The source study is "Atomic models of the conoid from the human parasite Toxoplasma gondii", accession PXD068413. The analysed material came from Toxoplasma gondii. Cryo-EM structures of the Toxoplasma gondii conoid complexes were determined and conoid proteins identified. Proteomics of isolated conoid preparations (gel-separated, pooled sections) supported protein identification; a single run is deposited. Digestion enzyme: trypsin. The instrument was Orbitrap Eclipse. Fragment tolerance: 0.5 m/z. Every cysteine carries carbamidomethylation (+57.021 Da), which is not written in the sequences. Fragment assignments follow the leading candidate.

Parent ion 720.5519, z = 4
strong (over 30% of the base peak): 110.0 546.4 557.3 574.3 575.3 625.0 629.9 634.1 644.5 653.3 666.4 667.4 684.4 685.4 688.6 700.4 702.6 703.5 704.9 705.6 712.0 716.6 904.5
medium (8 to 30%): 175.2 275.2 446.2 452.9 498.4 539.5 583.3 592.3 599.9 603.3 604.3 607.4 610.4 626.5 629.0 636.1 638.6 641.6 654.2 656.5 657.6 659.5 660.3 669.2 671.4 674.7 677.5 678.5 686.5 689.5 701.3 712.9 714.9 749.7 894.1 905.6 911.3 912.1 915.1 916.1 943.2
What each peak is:
175.2  y_1
446.2  y_4
583.3  y_5
904.5  y_8
452.9  y_8 2+
943.2  y_16 2+
498.4  b_8 2+
659.5  b_16 3+
634.1  b_5 or b_11 2+
749.7  y_19 3+ or y_12 2+
110.0  H immonium
905.6  y_8 isotope
What it could be:
#1 HDEHDSHHGTNNFYHM(ox)PSHHSPSR, probability 90%
PTMs: oxidation on M16 | Matched intensity: 16% | Cleavages seen: 5 of 23 | Protein: Cytochrome C oxidase subunit IIa, putative (TGME49_226590, S8EUP1) | Measured neutral mass: 2878.178 Da | Residues whose order the peaks leave open: H1-H8, G9-M16, P17-H19, S21-S23